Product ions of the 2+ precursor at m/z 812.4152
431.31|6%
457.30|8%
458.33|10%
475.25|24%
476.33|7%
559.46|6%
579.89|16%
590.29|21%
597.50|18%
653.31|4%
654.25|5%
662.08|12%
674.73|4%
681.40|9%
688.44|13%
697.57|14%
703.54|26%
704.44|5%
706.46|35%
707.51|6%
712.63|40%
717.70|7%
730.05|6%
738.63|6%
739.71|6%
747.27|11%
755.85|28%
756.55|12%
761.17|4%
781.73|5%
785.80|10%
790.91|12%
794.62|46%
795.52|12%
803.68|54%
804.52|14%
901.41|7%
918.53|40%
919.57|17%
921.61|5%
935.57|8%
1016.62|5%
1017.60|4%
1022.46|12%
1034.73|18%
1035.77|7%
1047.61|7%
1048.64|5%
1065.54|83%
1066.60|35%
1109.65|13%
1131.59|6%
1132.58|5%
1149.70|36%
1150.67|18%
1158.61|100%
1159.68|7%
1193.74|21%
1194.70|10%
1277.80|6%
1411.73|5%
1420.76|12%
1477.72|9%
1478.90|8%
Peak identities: b4 431.31, y4-H2O 457.30, y4-NH3 458.33, y4 475.25, y4 isotope 476.33, b5 559.46, y5 590.29, y10++ 597.50, y11++ 662.08, b6-H2O 688.44, y6 703.54, y6 isotope 704.44, b6 706.46, b6 isotope 707.51, y12++ 712.63, y13++ 755.85, prec-H2O++ 803.68, y8-NH3 901.41, y8 918.53, y8 isotope 919.57, b8 921.61, b9-H2O 1016.62, b9 1034.73, b9 isotope 1035.77, y9-H2O 1047.61, y9 1065.54, y9 isotope 1066.60, b10-H2O 1131.59, b10 1149.70, b10 isotope 1150.67, y10 1193.74, y10 isotope 1194.70, b11 1277.80, b13 1477.72, b13 isotope 1478.90
Proposed peptide: ISTEKFNTIDQAEK
Posterior probability: 99%
Mods: none; Monoisotopic mass: 1622.8152 Da; Share of listed intensity explained: 63%; Backbone bonds with an ion: 11 of 13; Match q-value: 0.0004; Order not shown by the fragments: N7-T8, A12-E13

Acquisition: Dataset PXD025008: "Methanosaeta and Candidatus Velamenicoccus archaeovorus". Sample conditions: run type: fraction series; organism: Methanosaeta and Candidatus Velamenicoccus archaeovorus (enrichment culture); material: cells; medium: methanogenic medium with limonene as carbon source; fraction: gel slice 10. Digestion enzyme: trypsin. These are CID spectra acquired on LTQ Orbitrap Velos. Fragment tolerance: 0.5 m/z.